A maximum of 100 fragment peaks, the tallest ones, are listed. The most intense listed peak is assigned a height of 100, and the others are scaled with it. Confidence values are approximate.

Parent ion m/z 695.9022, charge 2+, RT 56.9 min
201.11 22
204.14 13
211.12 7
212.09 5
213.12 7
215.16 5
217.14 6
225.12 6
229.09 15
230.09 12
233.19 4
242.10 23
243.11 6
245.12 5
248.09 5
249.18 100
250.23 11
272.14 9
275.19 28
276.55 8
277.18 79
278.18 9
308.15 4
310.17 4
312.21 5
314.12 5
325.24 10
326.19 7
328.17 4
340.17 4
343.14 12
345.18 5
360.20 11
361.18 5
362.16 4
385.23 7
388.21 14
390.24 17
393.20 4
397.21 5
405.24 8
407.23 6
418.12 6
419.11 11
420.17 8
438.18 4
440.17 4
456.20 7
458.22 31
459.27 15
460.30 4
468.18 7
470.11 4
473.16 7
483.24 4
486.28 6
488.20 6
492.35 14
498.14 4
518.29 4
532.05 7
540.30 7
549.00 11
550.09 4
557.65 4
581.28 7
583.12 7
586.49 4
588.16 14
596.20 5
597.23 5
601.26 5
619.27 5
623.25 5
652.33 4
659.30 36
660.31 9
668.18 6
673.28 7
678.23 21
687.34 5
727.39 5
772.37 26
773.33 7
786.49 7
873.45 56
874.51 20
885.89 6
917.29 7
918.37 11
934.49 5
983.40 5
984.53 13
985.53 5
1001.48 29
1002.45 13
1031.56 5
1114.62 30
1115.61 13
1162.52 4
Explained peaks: 204.14 [y2+], 249.18 [a2+], 275.19 [y3+], 277.18 [b2+], 388.21 [y4+], 390.24 [b3+], 459.27 [y5+], 460.30 [y5+ iso1], 492.35 [y10-H2O++], 518.29 [b4+], 588.16 [y6+], 601.26 [b5-H2O+], 619.27 [b5+], 659.30 [y7+], 660.31 [y7+ iso1], 772.37 [y8+], 773.33 [y8+ iso1], 786.49 [b7-NH3+], 873.45 [y9+], 874.51 [y9+ iso1], 984.53 [y10-NH3+], 1001.48 [y10+], 1002.45 [y10+ iso1], 1114.62 [y11+], 1115.61 [y11+ iso1]
Putative peptide: LYLQTIAEAIAGK
Reliability: 0.99
Lower-ranked matches: none close
Mods: none
Formula: C64H107N15O19
Calculated monoisotopic mass: 1389.7868 Da
Error: +2.2 ppm
Intensity explained: 51%
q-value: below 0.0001
Protein: RNA-binding protein KhpB (khpB, Q01620)
Position in protein: 66-78
Neutral mass: 1389.790 Da
Stretches of unproven order: L1-Y2, G12-K13

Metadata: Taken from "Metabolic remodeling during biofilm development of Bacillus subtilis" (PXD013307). Organism of origin: Bacillus subtilis subsp. subtilis NCIB 3610 = ATCC 6051 = DSM 10. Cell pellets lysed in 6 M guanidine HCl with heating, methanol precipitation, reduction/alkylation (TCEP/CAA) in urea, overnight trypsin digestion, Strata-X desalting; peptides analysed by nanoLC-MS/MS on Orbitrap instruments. Recorded for this sample: strain: NCIB 3610; material: pellicle biofilm cells; time: 28 h. Digestion protease: trypsin. The experiment used HCD for fragmentation. Low-resolution MS/MS; allow 0.5 m/z on fragment masses.